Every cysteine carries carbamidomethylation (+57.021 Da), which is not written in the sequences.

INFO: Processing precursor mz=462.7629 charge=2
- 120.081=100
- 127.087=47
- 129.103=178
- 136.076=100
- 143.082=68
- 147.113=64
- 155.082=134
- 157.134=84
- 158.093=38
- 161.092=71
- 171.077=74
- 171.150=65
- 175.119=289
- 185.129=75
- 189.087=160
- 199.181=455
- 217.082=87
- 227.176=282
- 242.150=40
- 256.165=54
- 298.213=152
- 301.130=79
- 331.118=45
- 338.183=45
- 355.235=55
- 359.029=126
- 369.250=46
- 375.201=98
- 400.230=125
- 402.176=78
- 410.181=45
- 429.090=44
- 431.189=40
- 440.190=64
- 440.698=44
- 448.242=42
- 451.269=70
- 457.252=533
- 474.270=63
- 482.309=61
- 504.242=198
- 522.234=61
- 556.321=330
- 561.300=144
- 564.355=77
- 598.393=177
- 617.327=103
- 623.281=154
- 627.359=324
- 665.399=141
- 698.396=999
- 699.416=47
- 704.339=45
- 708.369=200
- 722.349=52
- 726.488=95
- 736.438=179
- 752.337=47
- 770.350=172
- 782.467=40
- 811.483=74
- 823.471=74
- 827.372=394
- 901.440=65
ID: TSATLIYR
Match probability: 0.99
Chemical formula: C41H69N11O13; Monoisotopic mass: 923.5076 Da; Cleavages seen: 7 of 7; Measured neutral mass: 923.511 Da
Identified fragments:
immonium Y: 136.076
y1-NH3: 158.093
a2: 161.092
b2-H2O: 171.077
y1: 175.119
b2: 189.087
y2: 338.183
y3: 451.269
y4: 564.355
y5: 665.399
y6: 736.438
y7: 823.471

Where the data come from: Source species: Moorella thermoacetica ATCC 39073. The sample: strain: ATCC 39073. The sample was digested using trypsin. Fragmentation by HCD; spectra measured on Orbitrap Fusion Lumos.